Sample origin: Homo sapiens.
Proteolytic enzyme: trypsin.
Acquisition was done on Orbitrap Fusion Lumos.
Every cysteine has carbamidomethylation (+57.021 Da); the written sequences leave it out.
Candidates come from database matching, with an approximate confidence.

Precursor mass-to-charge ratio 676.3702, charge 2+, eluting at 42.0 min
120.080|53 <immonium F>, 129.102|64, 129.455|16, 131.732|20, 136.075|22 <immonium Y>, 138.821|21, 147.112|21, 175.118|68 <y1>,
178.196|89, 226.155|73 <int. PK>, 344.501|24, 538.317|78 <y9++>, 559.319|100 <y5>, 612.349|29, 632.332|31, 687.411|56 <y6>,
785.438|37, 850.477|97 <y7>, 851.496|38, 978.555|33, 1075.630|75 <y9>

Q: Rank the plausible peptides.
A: (+42.01)-SFPKYKPSSLR
Conf.: almost certain

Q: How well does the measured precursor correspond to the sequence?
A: The computed m/z is 676.3721; the error is therefore -2.8 ppm.